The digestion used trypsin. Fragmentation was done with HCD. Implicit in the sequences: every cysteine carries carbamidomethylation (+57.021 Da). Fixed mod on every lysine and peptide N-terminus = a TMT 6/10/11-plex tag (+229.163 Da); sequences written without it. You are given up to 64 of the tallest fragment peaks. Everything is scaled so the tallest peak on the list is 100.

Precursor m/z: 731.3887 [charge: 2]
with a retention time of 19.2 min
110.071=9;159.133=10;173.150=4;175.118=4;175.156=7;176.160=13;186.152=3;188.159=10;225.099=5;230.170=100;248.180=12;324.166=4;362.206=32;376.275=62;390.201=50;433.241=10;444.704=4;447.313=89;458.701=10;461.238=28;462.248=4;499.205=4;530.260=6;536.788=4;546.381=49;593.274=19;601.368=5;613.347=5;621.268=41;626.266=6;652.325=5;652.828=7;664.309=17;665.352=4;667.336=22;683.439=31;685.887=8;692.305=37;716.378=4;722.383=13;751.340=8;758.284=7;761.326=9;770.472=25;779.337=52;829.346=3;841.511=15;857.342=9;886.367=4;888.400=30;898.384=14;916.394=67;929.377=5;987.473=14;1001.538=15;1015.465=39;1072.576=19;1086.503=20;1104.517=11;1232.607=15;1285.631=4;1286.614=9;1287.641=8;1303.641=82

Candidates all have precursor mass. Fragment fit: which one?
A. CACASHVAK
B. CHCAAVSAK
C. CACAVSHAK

Option A: CACASHVAK. Matched b and y ions stand at 18 for A, 7 for B and 13 for C.

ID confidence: very high
Ion assignments:
* 110.071 = imm(H)
* 225.099 = int. SH
* 230.170 = cleaved tag
* 324.166 = int. SHV
* 362.206 = a1
* 376.275 = y1
* 390.201 = b1
* 433.241 = a2
* 447.313 = y2
* 458.701 = b6^2+
* 461.238 = b2
* 536.788 = y8^2+
* 546.381 = y3
* 593.274 = a3
* 621.268 = b3
* 664.309 = a4
* 683.439 = y4
* 692.305 = b4
* 722.383 = p-H2O^2+
* 751.340 = a5
* 761.326 = b5-H2O
* 770.472 = y5
* 779.337 = b5
* 841.511 = y6
* 888.400 = a6
* 898.384 = b6-H2O
* 916.394 = b6
* 987.473 = a7
* 1001.538 = y7
* 1015.465 = b7
* 1072.576 = y8
* 1086.503 = b8